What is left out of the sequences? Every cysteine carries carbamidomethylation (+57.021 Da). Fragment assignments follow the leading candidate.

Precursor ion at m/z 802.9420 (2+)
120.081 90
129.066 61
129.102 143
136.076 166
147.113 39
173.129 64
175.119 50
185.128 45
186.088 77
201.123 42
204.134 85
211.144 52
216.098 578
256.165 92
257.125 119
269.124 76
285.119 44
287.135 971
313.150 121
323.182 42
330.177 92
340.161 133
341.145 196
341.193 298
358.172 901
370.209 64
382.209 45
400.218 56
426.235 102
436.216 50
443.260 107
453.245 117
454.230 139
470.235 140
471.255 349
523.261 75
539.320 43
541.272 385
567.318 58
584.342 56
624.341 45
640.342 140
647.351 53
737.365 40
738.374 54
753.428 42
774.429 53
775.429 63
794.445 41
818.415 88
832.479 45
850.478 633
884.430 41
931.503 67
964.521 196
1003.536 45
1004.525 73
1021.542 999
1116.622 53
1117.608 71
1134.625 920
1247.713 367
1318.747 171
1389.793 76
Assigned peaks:
147.113 y1 +K
204.134 y2 +G
341.193 y3 +H
470.235 y4 +E
541.272 y5 +A
640.342 y6 +V
753.428 y7 +L
850.478 y8 +P
964.521 y9 +N
1021.542 y10 +G
1134.625 y11 +L
1247.713 y12 +I
1318.747 y13 +A
1389.793 y14 +A
216.098 b2 +TN
287.135 b3 +A
358.172 b4 +A
471.255 b5 +I
584.342 b6 +L
129.102 y1-H2O
323.182 y3-H2O
523.261 y5-H2O
1003.536 y10-H2O
1116.622 y11-H2O
1117.608 y11-NH3
269.124 b3-H2O
340.161 b4-H2O
341.145 b4-NH3
453.245 b5-H2O
454.230 b5-NH3
567.318 b6-NH3
624.341 b7-NH3
738.374 b8-NH3
330.177 a4
443.260 a5
185.128 int(AI)
186.088 int(NA)
211.144 int(PL)
256.165 int(AAI)
257.125 int(NAA)
370.209 int(NAAI)
382.209 int(LGNP)
647.351 int(PLVAEH)
Sequence: TNAAILGNPLVAEHGK
Reliability: 99%
Also possible: none close
Mods: none
Calculated mass: 1603.8682 Da
Neutral mass: 1603.869 Da
Residues the ladder does not order: T1-N2

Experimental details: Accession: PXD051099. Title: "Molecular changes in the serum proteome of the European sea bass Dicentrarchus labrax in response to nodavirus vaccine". The sample analysed here came from Dicentrarchus labrax. Recorded for this sample: material: blood serum. Digestion was done with trypsin. Instrument = Orbitrap Exploris 480.